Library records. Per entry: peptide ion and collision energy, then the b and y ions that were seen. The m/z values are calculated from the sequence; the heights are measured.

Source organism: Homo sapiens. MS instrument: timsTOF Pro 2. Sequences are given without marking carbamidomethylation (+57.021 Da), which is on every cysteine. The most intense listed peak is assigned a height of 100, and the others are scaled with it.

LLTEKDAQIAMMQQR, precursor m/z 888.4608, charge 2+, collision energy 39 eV
328.22 74 b3
457.27 10 b4
562.28 76 y4
585.36 63 b5
693.32 100 y5
700.39 53 b6
764.35 39 y6
771.42 26 b7
877.44 38 y7
1005.50 22 y8
1012.57 10 b9
1076.53 48 y9
1083.60 11 b10
1191.56 82 y10
1319.66 74 y11

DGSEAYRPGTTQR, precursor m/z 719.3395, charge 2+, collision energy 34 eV
460.17 81 b5
562.29 89 y5
623.23 79 b6
659.35 100 y6
779.33 89 b7

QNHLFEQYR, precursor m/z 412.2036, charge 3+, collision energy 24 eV
338.18 68 y2
380.17 33 b3
449.21 100 b7++
466.24 37 y3
493.25 31 b4
496.75 31 y7++
553.77 33 y8++
595.28 85 y4
640.32 57 b5
742.35 57 y5
769.36 28 b6
855.44 46 y6

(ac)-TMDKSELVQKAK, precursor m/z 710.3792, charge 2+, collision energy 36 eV
346.24 32 y3
474.30 64 y4
518.23 68 b4
573.37 100 y5
605.26 80 b5
686.46 24 y6
734.30 43 b6
815.50 24 y7
847.39 43 b7
902.53 25 y8
946.46 42 b8
1030.63 19 y9
1074.51 71 b9
1145.65 57 y10
1202.61 8 b10
1273.65 31 b11